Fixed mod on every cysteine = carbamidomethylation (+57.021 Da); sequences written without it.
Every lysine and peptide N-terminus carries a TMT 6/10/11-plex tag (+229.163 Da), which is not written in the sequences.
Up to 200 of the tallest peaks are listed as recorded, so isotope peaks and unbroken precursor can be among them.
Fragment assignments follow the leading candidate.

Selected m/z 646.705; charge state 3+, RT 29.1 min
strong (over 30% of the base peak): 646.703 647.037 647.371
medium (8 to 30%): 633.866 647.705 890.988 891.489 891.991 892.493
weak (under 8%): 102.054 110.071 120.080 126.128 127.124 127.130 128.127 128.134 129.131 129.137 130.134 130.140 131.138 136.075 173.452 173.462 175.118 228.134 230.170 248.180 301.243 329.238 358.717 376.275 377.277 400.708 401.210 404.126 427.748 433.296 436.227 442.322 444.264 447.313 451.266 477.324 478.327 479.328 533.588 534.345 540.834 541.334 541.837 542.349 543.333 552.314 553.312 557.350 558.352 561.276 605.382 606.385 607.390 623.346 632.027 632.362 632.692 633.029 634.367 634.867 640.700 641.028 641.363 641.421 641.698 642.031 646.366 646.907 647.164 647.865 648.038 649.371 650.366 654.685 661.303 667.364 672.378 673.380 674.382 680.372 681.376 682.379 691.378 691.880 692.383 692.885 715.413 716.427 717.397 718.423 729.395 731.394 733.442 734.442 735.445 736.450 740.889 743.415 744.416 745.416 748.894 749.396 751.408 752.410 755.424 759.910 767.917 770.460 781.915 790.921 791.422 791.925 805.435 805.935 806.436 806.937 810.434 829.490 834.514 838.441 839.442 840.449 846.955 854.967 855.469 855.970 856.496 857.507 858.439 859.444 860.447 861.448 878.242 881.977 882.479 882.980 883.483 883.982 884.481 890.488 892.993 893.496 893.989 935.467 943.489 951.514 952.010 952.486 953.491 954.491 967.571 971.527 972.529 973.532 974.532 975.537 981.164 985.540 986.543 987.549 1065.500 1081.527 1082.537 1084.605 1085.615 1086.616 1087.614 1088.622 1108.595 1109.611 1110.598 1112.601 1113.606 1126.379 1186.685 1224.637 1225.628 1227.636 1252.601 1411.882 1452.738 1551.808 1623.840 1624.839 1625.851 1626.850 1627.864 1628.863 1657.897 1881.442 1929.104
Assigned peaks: none made
Peptide: none found
Measured neutral mass: 1937.093 Da

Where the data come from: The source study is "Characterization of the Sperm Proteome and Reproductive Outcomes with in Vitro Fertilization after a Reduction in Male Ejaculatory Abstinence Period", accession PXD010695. Source species: Homo sapiens. Recorded for this sample: material: sperm from semen; clinical group: normal. The digestion used trypsin. The peptide ions were fragmented by HCD; the mass spectrometer was Orbitrap Fusion.